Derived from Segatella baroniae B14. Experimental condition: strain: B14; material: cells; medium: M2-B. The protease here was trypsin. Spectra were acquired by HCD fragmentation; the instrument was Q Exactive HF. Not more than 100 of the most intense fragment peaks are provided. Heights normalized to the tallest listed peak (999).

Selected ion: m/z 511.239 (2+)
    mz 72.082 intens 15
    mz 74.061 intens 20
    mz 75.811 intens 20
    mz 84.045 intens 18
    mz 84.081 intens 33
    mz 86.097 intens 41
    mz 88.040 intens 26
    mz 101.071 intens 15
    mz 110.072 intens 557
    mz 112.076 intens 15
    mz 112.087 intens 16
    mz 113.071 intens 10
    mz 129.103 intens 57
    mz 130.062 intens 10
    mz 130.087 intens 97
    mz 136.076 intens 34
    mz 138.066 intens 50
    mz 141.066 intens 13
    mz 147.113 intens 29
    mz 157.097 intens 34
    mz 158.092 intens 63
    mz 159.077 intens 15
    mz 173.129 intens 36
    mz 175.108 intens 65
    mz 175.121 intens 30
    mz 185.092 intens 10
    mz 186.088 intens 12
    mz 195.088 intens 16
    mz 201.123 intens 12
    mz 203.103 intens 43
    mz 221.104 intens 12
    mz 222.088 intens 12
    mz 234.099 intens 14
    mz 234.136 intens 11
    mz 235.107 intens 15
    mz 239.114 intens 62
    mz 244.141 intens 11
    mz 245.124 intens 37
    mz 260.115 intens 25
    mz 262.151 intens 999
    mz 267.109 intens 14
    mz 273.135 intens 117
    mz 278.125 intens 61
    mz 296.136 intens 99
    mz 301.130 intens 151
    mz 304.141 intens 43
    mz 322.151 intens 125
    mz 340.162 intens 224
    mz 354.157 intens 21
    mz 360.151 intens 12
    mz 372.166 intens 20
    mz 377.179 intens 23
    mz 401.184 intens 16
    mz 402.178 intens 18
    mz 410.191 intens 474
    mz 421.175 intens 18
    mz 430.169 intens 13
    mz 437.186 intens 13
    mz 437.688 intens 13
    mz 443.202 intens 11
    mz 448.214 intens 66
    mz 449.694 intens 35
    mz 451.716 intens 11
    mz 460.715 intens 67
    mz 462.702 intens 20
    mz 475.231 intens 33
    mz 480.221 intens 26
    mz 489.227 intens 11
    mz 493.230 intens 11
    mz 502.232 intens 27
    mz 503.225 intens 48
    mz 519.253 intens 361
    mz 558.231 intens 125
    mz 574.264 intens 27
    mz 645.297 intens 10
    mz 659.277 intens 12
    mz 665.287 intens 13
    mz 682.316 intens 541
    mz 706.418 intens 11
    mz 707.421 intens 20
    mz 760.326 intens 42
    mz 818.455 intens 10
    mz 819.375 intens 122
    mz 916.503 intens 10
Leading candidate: TTHYAADSR 0.99
Modifications: none; Calculated monoisotopic mass: 1020.4625 Da; Bonds covered: 8 of 8; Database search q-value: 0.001; From protein: Outer membrane protein beta-barrel domain-containing protein (PBR_0800, D8E0H5); Protein positions: 398-406; Protein's organism: Segatella baroniae; Specificity: one end was not made by the enzyme; Stretches of unproven order: none
Fragment assignments: 74.061 -> a1, 88.040 -> imm. D, 110.072 -> imm. H, 112.087 -> imm. R-NH3, 136.076 -> imm. Y, 158.092 -> y1-NH3, 175.108 -> a2, 175.121 -> y1, 185.092 -> b2-H2O, 203.103 -> b2, 221.104 -> internal TH-H2O, 235.107 -> internal YA, 239.114 -> internal TH, 244.141 -> y2-H2O, 245.124 -> y2-NH3, 262.151 -> y2, 273.135 -> internal HY-CO, 301.130 -> internal HY, 322.151 -> b3-H2O, 340.162 -> b3, 360.151 -> y3-NH3, 372.166 -> internal HYA, 377.179 -> y3, 401.184 -> y7-H2O 2+, 402.178 -> internal THY, 410.191 -> y7 2+, 421.175 -> internal YAAD, 443.202 -> internal HYAA, 448.214 -> y4, 460.715 -> y8 2+, 475.231 -> a4, 502.232 -> parent-H2O 2+, 503.225 -> b4, 519.253 -> y5, 574.264 -> b5, 645.297 -> b6, 665.287 -> y6-NH3, 682.316 -> y6, 760.326 -> b7, 819.375 -> y7